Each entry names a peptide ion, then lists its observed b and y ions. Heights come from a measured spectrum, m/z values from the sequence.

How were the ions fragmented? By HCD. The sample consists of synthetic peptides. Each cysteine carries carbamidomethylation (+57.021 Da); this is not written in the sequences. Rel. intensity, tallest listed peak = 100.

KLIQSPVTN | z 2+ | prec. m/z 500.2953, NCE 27
133.06 = 76% [y1]; 234.11 = 90% [y2]
242.19 = 4% [b2]; 285.68 = 1% [b5(2+)]
333.18 = 1% [y3]; 334.21 = 14% [b6(2+)]
355.27 = 15% [b3]; 383.74 = 2% [b7(2+)]
430.23 = 18% [y4]; 434.27 = 17% [b8(2+)]
483.33 = 12% [b4]; 517.26 = 16% [y5]
570.36 = 26% [b5]; 645.32 = 4% [y6]
667.41 = 5% [b6]; 758.40 = 2% [y7]
766.48 = 100% [b7]; 867.53 = 54% [b8]

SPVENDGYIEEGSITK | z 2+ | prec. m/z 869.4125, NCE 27
147.11 = 16% [y1]; 185.09 = 58% [b2]
248.16 = 38% [y2]; 284.16 = 67% [b3]
361.24 = 11% [y3]; 413.20 = 67% [b4]
448.28 = 9% [y4]; 505.30 = 43% [y5]
527.25 = 23% [b5]; 634.34 = 42% [y6]
642.27 = 43% [b6]; 663.31 = 2% [y12(2+)]
699.29 = 6% [b7]; 727.84 = 3% [y13(2+)]
763.38 = 69% [y7]; 777.37 = 9% [y14(2+)]
825.90 = 58% [y15(2+)]; 862.36 = 16% [b8]
876.47 = 77% [y8]; 975.44 = 14% [b9]
1039.53 = 23% [y9]; 1096.55 = 89% [y10]
1104.48 = 9% [b10]; 1211.58 = 52% [y11]
1233.53 = 7% [b11]; 1290.55 = 3% [b12]
1325.62 = 92% [y12]; 1377.58 = 6% [b13]
1454.66 = 100% [y13]; 1490.66 = 3% [b14]
1553.73 = 27% [y14]; 1591.71 = 2% [b15]

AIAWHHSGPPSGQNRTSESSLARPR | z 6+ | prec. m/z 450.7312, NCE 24
185.13 = 18% [b2]; 250.16 = 1% [y4(2+)]
256.17 = 2% [b3]; 272.17 = 2% [y2]
287.48 = 2% [b8(3+)]; 306.70 = 2% [y5(2+)]
350.22 = 6% [y6(2+)]; 381.19 = 2% [b11(3+)]
393.73 = 18% [y7(2+)]; 420.57 = 3% [y11(3+)]
430.71 = 56% [b8(2+)]; 458.25 = 5% [y8(2+)]
458.58 = 44% [y12(3+)]; 479.24 = 34% [b9(2+)]
501.27 = 39% [y13(3+)]; 501.77 = 4% [y9(2+)]
520.27 = 100% [y14(3+)]; 527.76 = 2% [b10(2+)]
549.28 = 67% [y15(3+)]; 571.28 = 5% [b11(2+)]
581.63 = 60% [y16(3+)]; 595.62 = 2% [b17(3+)]
613.99 = 4% [y17(3+)]; 632.99 = 3% [y18(3+)]
662.00 = 3% [y19(3+)]; 860.42 = 4% [b8]

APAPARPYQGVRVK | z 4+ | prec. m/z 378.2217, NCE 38
147.11 = 37% [y1]; 169.10 = 49% [b2]
240.13 = 14% [b3]; 246.18 = 9% [y2]
402.28 = 10% [y3]; 424.25 = 30% [y11(3+)]
551.83 = 9% [y9(2+)]; 558.37 = 45% [y5]
587.35 = 100% [y10(2+)]; 635.87 = 73% [y11(2+)]
671.39 = 24% [y12(2+)]; 686.43 = 9% [y6]
946.55 = 33% [y8]